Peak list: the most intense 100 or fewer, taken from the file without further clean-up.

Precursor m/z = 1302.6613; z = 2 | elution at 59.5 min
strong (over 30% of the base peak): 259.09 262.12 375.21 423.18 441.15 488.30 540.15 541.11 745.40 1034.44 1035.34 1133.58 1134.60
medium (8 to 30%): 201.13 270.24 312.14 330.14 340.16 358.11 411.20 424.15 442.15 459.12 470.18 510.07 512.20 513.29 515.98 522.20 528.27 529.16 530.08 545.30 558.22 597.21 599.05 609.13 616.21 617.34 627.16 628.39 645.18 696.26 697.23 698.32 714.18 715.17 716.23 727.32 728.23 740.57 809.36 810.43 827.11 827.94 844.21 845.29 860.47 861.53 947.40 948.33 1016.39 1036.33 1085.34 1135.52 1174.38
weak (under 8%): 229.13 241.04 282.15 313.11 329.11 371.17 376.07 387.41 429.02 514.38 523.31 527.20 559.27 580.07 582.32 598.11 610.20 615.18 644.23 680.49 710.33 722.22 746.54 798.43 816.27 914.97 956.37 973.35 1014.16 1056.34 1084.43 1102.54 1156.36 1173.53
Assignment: EEVTVSSLQEAVQAVSSDQELLSR (confidence 99%)
Modifications: none | Molecular formula: C108H182N30O44 | Calculated mass: 2603.2926 Da | Error: +5.9 ppm | Intensity explained: 50% | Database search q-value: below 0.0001 | Taxon: Bacillus subtilis | Observed mass: 2603.308 Da | Stretches of unproven order: S7-Q9, V12-A14, S23-R24
Annotated peaks: 241.04 (b2-H2O), 259.09 (b2), 262.12 (y2), 330.14 (a3), 340.16 (b3-H2O), 358.11 (b3), 375.21 (y3), 376.07 (y3 M+1), 441.15 (b4-H2O), 442.15 (b4-H2O M+1), 459.12 (b4), 488.30 (y4), 540.15 (b5-H2O), 558.22 (b5), 559.27 (b5 M+1), 617.34 (y5), 645.18 (b6), 745.40 (y6), 746.54 (y6 M+1), 860.47 (y7), 861.53 (y7 M+1), 947.40 (y8), 956.37 (b9-NH3), 973.35 (b9), 1034.44 (y9), 1035.34 (y9 M+1), 1084.43 (b10-H2O), 1102.54 (b10), 1133.58 (y10), 1173.53 (b11)

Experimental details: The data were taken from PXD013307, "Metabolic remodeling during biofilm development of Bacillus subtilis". Derived from Bacillus subtilis subsp. subtilis NCIB 3610 = ATCC 6051 = DSM 10. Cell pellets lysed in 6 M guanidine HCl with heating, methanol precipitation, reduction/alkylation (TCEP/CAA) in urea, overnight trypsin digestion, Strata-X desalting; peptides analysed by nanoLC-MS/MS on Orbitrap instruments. Cleavage enzyme: trypsin. Fragmentation was carried out by HCD. Low-resolution MS/MS; allow 0.5 m/z on fragment masses.